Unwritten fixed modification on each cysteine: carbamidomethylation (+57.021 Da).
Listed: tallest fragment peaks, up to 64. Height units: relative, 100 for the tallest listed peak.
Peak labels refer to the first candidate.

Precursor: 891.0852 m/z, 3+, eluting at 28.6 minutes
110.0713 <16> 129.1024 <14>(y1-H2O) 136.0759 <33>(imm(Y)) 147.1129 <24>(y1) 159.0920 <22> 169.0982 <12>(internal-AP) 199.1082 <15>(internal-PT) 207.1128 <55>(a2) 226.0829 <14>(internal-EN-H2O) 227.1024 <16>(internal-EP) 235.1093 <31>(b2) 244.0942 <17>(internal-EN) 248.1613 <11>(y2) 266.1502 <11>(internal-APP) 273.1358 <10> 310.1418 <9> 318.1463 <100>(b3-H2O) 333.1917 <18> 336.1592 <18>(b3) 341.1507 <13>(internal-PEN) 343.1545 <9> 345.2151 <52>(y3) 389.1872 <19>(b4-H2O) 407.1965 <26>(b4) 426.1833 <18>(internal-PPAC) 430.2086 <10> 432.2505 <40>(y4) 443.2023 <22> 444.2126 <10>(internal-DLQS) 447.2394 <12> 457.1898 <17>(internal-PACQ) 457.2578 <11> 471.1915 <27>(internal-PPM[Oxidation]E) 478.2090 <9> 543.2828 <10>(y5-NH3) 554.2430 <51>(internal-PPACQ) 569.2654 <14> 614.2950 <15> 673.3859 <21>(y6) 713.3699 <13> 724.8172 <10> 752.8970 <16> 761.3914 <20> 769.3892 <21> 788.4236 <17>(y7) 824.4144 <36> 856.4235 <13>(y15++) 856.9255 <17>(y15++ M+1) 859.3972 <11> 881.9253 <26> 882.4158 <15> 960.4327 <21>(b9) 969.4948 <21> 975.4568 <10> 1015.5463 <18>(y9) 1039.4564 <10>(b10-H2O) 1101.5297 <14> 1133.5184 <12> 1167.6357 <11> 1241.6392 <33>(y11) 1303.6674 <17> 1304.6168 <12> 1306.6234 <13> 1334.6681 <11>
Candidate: AYTAPPACQPPM[Oxidation]EPENLDLQSPTK, probability 99%
PTMs: oxidation on M12; Calculated mass: 2670.2306 Da; Explained intensity: 63%; Cleavages seen: 12 of 23; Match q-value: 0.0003; Protein match: B-cell lymphoma 6 protein (BCL6, P41182); Organism: Homo sapiens; Observed mass: 2670.234 Da; Order not fixed by the main ion series: A1-Y2, P5-Q9, P10-E13, P14-E15, N16-L17, L19-Q20

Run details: The sample under study is from Homo sapiens. The protein sample was treated with trypsin for digestion. Mass spectrometer Orbitrap Fusion Lumos, fragmentation HCD.